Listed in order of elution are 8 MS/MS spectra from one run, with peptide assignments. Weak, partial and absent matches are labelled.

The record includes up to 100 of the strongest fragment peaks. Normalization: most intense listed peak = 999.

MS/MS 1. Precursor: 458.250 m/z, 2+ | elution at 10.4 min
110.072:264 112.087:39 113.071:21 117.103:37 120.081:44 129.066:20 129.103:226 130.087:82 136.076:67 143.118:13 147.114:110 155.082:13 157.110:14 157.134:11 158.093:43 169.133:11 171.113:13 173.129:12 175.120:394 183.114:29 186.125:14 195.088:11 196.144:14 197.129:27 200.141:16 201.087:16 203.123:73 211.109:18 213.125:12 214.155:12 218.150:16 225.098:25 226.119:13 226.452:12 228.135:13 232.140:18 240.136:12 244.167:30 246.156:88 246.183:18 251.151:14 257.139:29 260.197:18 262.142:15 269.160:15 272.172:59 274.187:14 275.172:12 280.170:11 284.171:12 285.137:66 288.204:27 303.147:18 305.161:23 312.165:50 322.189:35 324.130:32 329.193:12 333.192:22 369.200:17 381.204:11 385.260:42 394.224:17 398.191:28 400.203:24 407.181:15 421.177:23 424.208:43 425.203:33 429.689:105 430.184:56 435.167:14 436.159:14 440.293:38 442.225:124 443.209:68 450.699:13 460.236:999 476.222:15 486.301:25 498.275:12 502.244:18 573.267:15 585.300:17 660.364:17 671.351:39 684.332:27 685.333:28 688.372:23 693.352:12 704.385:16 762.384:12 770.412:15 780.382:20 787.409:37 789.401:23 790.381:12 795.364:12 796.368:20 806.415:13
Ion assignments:
147.114 y(1)
246.183 y(2)
440.293 y(4)
787.409 y(7)
476.222 b(4)
573.267 b(5)
129.103 y(1)-H2O
130.087 y(1)-NH3
Peptide: KSEMPPVK
Confidence: strong, 90%
Chemical formula: C40H70N10O12S
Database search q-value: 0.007

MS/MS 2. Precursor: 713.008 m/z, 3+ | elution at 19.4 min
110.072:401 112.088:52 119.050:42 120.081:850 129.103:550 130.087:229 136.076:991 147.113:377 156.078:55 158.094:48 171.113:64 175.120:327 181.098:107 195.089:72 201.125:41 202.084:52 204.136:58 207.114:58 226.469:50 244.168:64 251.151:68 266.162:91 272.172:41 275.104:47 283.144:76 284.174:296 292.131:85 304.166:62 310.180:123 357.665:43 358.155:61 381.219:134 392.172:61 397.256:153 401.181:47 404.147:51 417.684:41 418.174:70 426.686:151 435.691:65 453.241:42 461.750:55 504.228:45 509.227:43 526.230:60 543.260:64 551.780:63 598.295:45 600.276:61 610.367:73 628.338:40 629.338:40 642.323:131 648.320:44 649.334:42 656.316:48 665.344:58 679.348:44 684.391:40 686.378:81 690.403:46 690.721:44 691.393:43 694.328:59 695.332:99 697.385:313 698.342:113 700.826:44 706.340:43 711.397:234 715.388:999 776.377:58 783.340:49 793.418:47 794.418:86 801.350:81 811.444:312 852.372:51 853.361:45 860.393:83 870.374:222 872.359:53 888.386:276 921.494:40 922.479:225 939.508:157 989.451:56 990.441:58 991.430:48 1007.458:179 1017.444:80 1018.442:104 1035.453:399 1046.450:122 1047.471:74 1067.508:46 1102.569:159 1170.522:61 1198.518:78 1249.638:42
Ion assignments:
147.113 y(1)
284.174 y(2)
397.256 y(3)
610.367 y(5)
811.444 y(7)
939.508 y(8)
1102.569 y(9)
551.780 y(9)++
1249.638 y(10)
543.260 b(4)
600.276 b(5)
357.665 b(6)++
801.350 b(7)
401.181 b(7)++
888.386 b(8)
1035.453 b(9)
1198.518 b(10)
129.103 y(1)-H2O
130.087 y(1)-NH3
266.162 y(2)-H2O
794.418 y(7)-NH3
921.494 y(8)-H2O
922.479 y(8)-NH3
461.750 y(8)-NH3++
526.230 b(4)-NH3
292.131 b(5)-NH3++
783.340 b(7)-H2O
392.172 b(7)-H2O++
870.374 b(8)-H2O
435.691 b(8)-H2O++
1017.444 b(9)-H2O
1018.442 b(9)-NH3
509.227 b(9)-H2O++
860.393 a(8)
1007.458 a(9)
1170.522 a(10)
202.084 internal-NS
251.151 internal-LH
110.072 immonium H
112.088 immonium R-NH3
120.081 immonium F
136.076 immonium Y
Peptide: QREEGNSSFYQNSNVLHK
Confidence: very strong, 99%
Chemical formula: C90H137N29O32
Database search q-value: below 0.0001

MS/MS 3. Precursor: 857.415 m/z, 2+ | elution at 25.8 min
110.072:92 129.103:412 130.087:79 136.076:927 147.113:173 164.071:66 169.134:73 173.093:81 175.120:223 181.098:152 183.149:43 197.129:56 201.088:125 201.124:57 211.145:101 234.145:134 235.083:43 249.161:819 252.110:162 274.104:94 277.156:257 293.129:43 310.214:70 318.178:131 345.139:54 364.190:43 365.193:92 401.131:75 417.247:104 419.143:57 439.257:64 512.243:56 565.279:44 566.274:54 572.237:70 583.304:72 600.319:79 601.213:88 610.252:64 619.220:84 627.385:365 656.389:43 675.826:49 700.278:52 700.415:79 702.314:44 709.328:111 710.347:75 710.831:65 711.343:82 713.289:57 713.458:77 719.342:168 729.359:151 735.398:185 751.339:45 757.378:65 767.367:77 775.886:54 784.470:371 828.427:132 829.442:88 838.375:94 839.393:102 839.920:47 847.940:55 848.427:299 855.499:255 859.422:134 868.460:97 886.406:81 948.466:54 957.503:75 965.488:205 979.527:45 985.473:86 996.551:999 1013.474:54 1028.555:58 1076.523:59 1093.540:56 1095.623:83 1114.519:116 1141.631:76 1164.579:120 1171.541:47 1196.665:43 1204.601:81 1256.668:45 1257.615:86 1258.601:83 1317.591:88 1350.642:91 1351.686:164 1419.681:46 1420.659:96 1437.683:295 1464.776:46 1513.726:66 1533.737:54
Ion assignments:
147.113 y(1)
784.470 y(7)
996.551 y(9)
1095.623 y(10)
1196.665 y(11)
757.378 y(14)++
201.088 b(2)
619.220 b(6)
129.103 y(1)-H2O
130.087 y(1)-NH3
979.527 y(9)-NH3
601.213 b(6)-H2O
700.278 b(7)-H2O
173.093 a(2)
419.143 internal-SDDT
Peptide: AESDDTVPDAPLRAEK
Confidence: weak, 45%
Could also be: AESDDTVPDAPIRAEK (weak, 45%)

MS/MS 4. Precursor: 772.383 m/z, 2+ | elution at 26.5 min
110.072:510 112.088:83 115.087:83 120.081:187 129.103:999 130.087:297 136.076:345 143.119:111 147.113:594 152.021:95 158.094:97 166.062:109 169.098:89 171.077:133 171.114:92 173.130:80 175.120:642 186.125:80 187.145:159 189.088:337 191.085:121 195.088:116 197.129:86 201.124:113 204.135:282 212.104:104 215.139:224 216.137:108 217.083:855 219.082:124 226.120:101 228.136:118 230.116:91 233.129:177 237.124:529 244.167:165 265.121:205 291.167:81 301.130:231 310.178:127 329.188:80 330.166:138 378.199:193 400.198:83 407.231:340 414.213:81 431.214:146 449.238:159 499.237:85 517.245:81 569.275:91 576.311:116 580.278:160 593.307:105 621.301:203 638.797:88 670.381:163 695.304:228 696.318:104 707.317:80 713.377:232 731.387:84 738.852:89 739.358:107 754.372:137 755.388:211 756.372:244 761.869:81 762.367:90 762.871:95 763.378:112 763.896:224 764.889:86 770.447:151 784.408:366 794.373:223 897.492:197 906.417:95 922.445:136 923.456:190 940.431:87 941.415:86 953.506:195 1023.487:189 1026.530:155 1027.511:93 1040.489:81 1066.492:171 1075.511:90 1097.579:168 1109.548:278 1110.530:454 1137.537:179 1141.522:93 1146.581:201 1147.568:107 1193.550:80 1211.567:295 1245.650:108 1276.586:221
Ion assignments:
147.113 y(1)
310.178 y(2)
407.231 y(3)
923.456 y(8)
593.307 y(10)++
621.301 b(5)
1066.492 b(9)
1137.537 b(10)
569.275 b(10)++
129.103 y(1)-H2O
130.087 y(1)-NH3
1109.548 a(10)
763.378 p-H2O++
112.088 immonium R-NH3
136.076 immonium Y
Peptide: SRDYVPYANAPYK
Confidence: very strong, 98%
Chemical formula: C71H102N18O21
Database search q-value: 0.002
Probably co-isolated: SEITSTQVDMASSGK [z=2] - y(2) 204.135, b(2) 217.083, y(3) 291.167, b(3) 330.166, y(4) 378.199, b(4) 431.214, y(5) 449.238, y(6) 580.278, y(7) 695.304, y(8) 794.373, y(10) 1023.487, y(12) 1211.567

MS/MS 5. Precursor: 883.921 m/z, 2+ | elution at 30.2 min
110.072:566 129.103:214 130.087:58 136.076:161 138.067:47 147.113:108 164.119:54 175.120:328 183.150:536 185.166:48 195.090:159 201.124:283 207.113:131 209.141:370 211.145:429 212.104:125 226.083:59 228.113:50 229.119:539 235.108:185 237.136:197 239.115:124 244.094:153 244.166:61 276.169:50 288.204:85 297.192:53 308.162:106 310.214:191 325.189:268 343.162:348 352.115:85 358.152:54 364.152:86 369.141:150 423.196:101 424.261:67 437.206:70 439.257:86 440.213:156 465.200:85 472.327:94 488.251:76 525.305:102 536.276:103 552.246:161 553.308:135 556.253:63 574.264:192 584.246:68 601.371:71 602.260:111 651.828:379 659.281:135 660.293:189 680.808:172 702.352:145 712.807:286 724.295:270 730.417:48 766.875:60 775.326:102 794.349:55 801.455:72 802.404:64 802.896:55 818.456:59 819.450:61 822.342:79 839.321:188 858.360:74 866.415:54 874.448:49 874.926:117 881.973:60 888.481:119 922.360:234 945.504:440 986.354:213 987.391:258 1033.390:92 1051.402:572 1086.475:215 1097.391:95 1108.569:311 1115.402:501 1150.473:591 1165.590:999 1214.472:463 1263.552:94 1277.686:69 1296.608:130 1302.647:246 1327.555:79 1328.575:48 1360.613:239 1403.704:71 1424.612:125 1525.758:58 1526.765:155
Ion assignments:
175.120 y(1)
288.204 y(2)
472.327 y(4)
601.371 y(5)
730.417 y(6)
801.455 y(7)
888.481 y(8)
945.504 y(9)
1108.569 y(10)
1165.590 y(11)
1302.647 y(12)
651.828 y(12)++
1403.704 y(13)
702.352 y(13)++
766.875 y(14)++
235.108 b(2)
364.152 b(3)
465.200 b(4)
602.260 b(5)
659.281 b(6)
822.342 b(7)
584.246 b(5)-H2O
207.113 a(2)
437.206 a(4)
574.264 a(5)
794.349 a(7)
874.926 p-H2O++
358.152 internal-HGY
110.072 immonium H
136.076 immonium Y
Peptide: YAETHGYGSAEEAILR
Confidence: very strong, 99%
Chemical formula: C77H115N21O27
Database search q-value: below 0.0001
Probably co-isolated: VENPIVEM(ox)DGDEM(ox)TR [z=2] - b(2) 229.119, y(2) 276.169, b(3) 343.162, b(4) 440.213, y(4) 552.246, y(6) 724.295, y(7) 839.321, y(8) 986.354, y(9) 1115.402, y(10) 1214.472, y(11) 1327.555, y(12) 1424.612

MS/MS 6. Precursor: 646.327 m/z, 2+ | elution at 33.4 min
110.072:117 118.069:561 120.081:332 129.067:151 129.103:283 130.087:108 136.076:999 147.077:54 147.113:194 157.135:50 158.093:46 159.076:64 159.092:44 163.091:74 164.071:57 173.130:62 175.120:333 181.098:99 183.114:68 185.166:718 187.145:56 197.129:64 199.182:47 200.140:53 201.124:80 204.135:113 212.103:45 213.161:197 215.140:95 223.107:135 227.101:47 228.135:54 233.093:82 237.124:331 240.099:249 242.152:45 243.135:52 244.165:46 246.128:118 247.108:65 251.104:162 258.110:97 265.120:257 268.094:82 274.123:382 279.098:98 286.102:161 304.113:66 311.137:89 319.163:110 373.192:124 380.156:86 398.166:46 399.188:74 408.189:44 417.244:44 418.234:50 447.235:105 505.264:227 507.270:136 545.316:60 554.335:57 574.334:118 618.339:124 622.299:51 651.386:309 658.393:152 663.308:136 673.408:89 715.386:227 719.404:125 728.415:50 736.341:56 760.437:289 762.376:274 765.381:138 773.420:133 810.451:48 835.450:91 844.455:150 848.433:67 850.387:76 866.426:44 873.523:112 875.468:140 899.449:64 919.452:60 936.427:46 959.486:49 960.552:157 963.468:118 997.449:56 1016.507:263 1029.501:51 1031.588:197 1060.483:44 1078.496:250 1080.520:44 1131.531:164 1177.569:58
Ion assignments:
175.120 y(1)
447.235 y(4)
663.308 y(6)
762.376 y(7)
875.468 y(8)
304.113 b(3)
1016.507 b(10)
158.093 y(1)-NH3
286.102 b(3)-H2O
399.188 b(4)-H2O
Peptide: DSTLIVTDGNTR
Confidence: strong, 90%
Chemical formula: C52H90N16O22
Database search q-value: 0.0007

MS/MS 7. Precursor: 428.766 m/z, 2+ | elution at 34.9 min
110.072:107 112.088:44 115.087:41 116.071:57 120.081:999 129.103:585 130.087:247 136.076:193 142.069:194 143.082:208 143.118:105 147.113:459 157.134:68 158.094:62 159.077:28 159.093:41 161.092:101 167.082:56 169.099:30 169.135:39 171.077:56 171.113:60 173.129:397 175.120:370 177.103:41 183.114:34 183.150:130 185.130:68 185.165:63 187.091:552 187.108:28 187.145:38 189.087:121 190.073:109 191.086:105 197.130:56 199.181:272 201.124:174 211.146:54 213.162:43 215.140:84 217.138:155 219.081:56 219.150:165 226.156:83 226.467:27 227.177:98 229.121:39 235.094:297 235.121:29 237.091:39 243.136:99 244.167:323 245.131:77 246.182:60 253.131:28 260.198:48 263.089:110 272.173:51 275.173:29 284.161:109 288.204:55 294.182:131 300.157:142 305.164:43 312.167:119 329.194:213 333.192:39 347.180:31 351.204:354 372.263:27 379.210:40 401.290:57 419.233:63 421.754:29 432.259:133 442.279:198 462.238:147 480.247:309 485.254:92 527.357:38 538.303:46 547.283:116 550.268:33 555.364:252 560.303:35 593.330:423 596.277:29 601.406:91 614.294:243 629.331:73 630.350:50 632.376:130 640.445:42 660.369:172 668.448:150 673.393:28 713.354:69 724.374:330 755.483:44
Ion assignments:
175.120 y(1)
329.194 y(3)
442.279 y(4)
555.364 y(5)
668.448 y(6)
755.483 y(7)
189.087 b(2)
158.094 y(1)-NH3
312.167 y(3)-NH3
171.077 b(2)-H2O
284.161 b(3)-H2O
161.092 a(2)
112.088 immonium R-NH3
Peptide: TSLLLPGR
Confidence: strong, 90%
Chemical formula: C38H69N11O11
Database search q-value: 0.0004

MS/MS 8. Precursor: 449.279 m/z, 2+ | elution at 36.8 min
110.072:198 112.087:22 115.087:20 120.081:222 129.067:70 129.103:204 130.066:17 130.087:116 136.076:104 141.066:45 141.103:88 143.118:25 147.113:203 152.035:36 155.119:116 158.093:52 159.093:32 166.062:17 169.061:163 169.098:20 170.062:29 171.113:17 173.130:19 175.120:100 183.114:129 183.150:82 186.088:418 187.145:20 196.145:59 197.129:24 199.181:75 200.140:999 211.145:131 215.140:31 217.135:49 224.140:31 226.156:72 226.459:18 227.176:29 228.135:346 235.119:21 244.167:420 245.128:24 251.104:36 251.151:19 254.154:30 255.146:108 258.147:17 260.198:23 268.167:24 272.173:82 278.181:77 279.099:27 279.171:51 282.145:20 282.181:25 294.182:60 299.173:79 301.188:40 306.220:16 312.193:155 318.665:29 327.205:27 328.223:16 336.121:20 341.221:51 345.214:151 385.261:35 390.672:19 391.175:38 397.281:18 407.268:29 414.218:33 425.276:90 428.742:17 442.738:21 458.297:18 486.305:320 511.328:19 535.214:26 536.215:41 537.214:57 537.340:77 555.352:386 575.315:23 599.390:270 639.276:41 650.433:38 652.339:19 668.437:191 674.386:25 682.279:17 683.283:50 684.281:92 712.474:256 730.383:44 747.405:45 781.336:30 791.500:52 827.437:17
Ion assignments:
175.120 y(1)
272.173 y(2)
385.261 y(3)
486.305 y(4)
599.390 y(5)
712.474 y(6)
186.088 b(2)
299.173 b(3)
255.146 y(2)-NH3
169.061 b(2)-NH3
282.145 b(3)-NH3
158.093 a(2)
294.182 internal-TLP-H2O
312.193 internal-TLP
328.223 internal-LIT
425.276 internal-ITLP
112.087 immonium R-NH3
Peptide: GQLITLPR
Confidence: very strong, 99%
Chemical formula: C40H72N12O11
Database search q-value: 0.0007
Probably co-isolated: NIIPLTPK [z=2] - y(1) 147.113, b(2) 228.135, y(2) 244.167, b(3) 341.221, y(3) 345.214, y(4) 458.297, y(5) 555.352, y(6) 668.437

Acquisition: Proteolytic enzyme: trypsin. Dissociation method: HCD.